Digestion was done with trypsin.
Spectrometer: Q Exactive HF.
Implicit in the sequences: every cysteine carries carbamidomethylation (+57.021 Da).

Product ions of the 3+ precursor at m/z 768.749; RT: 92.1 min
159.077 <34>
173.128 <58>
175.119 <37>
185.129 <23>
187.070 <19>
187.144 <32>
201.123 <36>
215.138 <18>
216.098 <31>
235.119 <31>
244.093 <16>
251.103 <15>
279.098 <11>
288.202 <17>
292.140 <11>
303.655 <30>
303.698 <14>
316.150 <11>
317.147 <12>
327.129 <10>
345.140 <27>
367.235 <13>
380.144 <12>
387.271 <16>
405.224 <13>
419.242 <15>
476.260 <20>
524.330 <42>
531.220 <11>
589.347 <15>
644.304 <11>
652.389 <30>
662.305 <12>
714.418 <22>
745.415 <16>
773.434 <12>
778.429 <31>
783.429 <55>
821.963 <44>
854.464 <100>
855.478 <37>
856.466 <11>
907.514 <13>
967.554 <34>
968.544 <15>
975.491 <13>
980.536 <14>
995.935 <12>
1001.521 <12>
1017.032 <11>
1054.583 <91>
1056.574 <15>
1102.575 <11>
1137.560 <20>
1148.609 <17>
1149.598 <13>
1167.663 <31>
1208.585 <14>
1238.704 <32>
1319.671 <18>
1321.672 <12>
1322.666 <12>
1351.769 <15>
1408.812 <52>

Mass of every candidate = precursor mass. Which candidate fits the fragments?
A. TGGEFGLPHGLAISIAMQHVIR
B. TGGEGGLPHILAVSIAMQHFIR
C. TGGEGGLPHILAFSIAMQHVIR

Answer: A
Matching b and y ions: 19 for A, 7 for B and 13 for C.

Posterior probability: 99%
Annotation: {"b2": 159.08, "internal IS-CO": 173.13, "y1": 175.12, "internal LA": 185.13, "internal GE": 187.07, "internal IS": 201.12, "b3": 216.10, "internal PH": 235.12, "internal GGE": 244.09, "y2": 288.20, "internal PHG": 292.14, "a4": 317.15, "b4-H2O": 327.13, "b4": 345.14, "y3": 387.27, "internal GLPH": 405.22, "internal PHGLA": 476.26, "y4": 524.33, "b6-H2O": 531.22, "internal PHGLAI": 589.35, "b7-H2O": 644.30, "y5": 652.39, "b7": 662.31, "y14²⁺": 773.43, "y6": 783.43, "y15²⁺": 821.96, "y7": 854.46, "y8": 967.55, "y9": 1054.58, "b12": 1137.56, "y10": 1167.66, "y11": 1238.70, "b14-H2O": 1319.67, "y13": 1408.81}